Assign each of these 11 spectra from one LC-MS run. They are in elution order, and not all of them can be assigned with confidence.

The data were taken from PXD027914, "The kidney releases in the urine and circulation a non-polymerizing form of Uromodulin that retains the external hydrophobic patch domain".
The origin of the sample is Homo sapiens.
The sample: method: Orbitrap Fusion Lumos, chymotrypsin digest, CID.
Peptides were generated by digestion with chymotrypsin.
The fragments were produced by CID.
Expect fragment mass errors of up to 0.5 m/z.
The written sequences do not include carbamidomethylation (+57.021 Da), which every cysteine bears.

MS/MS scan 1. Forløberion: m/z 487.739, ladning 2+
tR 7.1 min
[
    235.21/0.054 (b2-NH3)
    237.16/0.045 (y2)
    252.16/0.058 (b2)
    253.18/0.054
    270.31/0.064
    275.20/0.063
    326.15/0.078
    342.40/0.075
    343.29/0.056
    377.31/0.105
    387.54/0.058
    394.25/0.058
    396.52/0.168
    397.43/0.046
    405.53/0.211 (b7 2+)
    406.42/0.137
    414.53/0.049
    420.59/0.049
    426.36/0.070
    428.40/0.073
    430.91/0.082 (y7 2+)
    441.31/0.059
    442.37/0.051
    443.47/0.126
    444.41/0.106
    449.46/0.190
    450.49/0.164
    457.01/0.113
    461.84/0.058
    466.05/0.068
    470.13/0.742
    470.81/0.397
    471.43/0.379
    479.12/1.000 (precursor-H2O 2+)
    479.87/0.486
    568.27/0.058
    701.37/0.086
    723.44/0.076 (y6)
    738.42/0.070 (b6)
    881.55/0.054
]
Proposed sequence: NHEQTKAF (confidence 0.95)
Cleavages seen: 4 of 7
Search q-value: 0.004
Neutral mass: 973.463 Da

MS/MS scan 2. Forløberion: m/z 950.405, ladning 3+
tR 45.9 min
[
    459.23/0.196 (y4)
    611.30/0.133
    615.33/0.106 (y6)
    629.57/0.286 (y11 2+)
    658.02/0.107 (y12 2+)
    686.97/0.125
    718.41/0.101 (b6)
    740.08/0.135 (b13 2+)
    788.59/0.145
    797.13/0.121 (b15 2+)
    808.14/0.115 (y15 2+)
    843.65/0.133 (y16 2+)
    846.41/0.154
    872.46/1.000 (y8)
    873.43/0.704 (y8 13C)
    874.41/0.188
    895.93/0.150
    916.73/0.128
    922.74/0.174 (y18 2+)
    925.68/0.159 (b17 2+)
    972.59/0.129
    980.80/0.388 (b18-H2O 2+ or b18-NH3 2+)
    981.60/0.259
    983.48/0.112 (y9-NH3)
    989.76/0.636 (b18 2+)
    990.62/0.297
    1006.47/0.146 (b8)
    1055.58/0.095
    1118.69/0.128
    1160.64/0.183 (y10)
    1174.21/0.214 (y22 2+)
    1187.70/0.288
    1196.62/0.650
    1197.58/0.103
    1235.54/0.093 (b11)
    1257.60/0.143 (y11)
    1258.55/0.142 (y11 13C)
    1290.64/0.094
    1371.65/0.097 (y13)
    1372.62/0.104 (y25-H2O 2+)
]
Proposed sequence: SVRCSQCQGTAQDGGPCQPCGVGVHF (confidence 0.99)
Cleavages seen: 13 of 25
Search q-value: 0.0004
Neutral mass: 2848.193 Da

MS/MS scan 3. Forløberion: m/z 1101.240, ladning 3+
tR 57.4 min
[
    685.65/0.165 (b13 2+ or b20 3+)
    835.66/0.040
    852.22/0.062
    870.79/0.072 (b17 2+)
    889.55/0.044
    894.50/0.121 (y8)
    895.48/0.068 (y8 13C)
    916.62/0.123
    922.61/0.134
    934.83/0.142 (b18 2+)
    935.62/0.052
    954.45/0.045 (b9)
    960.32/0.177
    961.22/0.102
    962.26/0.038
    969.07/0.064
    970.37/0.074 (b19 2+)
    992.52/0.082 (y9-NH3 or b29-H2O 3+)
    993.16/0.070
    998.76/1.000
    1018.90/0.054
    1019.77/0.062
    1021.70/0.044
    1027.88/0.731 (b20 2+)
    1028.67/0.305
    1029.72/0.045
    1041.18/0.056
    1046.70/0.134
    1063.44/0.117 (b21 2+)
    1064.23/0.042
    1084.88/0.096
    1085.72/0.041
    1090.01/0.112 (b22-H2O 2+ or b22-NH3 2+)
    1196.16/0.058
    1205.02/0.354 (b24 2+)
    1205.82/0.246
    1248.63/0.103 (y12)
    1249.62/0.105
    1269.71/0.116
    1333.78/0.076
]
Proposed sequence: VAVEERKAAGSRDVSLAKADAAPDEKVLDSGF (confidence 0.90)
Cleavages seen: 7 of 31
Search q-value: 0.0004
Neutral mass: 3300.698 Da

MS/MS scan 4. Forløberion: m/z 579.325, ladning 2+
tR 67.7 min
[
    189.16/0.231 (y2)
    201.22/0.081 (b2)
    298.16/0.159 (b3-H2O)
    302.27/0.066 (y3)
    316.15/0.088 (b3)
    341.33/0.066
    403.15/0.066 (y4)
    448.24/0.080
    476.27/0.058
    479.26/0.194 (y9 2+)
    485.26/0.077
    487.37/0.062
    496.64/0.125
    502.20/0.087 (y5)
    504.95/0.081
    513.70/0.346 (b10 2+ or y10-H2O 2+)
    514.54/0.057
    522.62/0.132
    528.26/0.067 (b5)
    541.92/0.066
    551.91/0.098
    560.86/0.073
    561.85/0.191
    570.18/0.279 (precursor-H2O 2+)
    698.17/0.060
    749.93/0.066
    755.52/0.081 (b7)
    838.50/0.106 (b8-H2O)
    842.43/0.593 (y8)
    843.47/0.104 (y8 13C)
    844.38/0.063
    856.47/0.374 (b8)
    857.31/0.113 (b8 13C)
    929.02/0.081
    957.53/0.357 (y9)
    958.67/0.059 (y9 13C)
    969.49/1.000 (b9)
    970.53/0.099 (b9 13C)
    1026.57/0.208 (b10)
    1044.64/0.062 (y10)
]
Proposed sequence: LSDPDKVTIGL (confidence 0.99)
Cleavages seen: 9 of 10
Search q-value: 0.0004
Neutral mass: 1156.635 Da

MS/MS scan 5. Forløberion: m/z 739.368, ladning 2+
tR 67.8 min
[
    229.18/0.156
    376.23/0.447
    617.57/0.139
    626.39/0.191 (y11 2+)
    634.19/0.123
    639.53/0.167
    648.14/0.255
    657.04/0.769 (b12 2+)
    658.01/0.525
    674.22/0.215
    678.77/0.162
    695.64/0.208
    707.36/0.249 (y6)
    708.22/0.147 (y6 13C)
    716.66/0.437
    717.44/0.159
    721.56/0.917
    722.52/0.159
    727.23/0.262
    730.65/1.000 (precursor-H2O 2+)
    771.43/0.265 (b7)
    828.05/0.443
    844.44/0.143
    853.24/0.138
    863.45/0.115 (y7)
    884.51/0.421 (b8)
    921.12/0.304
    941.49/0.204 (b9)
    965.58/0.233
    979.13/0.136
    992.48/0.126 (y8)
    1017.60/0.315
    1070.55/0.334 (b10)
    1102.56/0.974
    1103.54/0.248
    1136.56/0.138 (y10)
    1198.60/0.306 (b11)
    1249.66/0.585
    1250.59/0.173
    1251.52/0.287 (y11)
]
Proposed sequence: LLDGSERLGEQNF (confidence 0.99)
Cleavages seen: 10 of 12
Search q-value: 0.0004
Neutral mass: 1476.721 Da

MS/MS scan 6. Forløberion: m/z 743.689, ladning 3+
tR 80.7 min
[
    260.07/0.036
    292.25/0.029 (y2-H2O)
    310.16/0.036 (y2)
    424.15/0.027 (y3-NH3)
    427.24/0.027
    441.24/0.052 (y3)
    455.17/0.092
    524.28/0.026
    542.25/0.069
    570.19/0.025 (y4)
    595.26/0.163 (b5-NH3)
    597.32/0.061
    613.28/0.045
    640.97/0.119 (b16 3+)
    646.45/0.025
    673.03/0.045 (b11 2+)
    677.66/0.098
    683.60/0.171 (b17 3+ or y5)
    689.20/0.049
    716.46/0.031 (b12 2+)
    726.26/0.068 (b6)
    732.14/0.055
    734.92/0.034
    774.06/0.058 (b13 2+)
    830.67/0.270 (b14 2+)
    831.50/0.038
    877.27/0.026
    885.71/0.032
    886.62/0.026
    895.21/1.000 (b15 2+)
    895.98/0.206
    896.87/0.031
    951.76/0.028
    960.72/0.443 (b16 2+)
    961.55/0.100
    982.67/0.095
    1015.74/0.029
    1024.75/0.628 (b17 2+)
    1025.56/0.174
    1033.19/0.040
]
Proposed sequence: RQVLDNLTM[+15.9949]EKSDLEMQY (confidence 0.90)
Cleavages seen: 8 of 17
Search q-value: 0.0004
Neutral mass: 2228.045 Da

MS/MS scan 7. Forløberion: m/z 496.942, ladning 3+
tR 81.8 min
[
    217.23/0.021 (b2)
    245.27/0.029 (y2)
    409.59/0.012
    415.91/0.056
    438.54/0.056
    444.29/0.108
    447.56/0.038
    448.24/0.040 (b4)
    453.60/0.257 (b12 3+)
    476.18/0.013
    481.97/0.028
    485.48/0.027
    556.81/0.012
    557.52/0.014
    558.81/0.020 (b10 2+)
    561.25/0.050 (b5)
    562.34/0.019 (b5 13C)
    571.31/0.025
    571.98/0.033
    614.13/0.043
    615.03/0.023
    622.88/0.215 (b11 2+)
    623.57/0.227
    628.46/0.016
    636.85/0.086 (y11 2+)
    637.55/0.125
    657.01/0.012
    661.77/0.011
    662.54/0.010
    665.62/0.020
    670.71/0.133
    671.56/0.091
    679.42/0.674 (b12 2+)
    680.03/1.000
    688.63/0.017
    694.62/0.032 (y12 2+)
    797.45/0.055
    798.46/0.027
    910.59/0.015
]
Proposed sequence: TDCAIKKGLEQLL (confidence 0.99)
Cleavages seen: 7 of 12
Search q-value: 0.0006
Neutral mass: 1487.804 Da

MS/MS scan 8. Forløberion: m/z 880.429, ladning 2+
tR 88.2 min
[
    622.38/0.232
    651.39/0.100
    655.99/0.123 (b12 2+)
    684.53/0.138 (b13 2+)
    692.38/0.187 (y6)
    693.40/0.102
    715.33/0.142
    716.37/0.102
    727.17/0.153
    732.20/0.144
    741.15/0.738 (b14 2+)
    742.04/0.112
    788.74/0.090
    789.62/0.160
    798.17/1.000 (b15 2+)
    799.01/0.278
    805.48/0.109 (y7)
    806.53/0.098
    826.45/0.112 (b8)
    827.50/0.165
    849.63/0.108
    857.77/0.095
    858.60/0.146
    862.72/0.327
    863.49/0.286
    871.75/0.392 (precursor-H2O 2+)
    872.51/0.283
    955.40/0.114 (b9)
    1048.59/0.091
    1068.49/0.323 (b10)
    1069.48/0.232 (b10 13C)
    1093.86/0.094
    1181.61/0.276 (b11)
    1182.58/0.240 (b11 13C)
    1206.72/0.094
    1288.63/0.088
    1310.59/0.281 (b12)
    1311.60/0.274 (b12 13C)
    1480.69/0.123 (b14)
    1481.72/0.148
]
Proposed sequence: GTKADTHDEILEGLNF (confidence 0.99)
Cleavages seen: 8 of 15
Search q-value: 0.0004
Neutral mass: 1758.843 Da

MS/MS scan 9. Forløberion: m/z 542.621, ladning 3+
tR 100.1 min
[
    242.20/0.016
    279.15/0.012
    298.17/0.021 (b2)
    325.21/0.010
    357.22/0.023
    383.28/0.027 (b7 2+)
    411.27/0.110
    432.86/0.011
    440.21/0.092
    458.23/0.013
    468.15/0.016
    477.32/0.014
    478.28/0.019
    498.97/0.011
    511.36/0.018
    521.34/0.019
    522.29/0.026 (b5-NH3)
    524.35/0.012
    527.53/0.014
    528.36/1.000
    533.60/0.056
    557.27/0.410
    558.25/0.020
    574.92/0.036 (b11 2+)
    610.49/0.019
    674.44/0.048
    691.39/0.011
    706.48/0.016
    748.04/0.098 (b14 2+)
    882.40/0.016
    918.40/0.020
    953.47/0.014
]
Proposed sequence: HCALGPEVANVAKFL (confidence 0.90)
Cleavages seen: 4 of 14
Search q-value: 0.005
Neutral mass: 1624.841 Da

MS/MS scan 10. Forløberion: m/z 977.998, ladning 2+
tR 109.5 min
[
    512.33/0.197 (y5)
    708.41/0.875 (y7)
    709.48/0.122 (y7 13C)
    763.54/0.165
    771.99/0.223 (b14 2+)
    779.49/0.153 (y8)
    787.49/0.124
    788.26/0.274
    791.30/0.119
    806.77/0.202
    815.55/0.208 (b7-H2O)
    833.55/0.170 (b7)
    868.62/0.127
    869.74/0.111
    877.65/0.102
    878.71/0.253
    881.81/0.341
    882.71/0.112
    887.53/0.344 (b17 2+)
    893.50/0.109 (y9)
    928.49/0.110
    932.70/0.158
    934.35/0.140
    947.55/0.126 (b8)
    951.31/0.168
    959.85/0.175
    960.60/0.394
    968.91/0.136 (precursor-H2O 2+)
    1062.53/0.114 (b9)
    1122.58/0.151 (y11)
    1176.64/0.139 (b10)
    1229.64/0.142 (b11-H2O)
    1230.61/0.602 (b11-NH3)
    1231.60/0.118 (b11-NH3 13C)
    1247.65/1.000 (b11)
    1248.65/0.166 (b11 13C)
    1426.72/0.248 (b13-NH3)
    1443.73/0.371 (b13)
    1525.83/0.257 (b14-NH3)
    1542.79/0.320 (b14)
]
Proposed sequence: QIHLLDINDNAPVVSGSY (confidence 0.99)
Cleavages seen: 8 of 17
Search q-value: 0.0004
Neutral mass: 1953.981 Da

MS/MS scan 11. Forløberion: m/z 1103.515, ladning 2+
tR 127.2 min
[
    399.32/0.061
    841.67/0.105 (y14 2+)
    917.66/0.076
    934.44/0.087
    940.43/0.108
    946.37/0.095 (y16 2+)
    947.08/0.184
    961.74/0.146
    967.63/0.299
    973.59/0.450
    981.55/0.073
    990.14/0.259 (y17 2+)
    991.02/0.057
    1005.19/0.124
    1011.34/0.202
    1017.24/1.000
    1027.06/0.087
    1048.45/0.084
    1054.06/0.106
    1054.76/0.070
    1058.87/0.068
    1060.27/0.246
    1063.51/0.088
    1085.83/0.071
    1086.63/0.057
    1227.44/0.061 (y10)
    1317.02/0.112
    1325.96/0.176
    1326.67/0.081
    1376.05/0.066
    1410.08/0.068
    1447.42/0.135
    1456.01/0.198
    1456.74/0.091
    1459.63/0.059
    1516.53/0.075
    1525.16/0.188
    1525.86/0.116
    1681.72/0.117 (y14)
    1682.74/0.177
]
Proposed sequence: LNSPLPDEIDENSMEDIKF (confidence 0.60)
Neutral mass: 2205.015 Da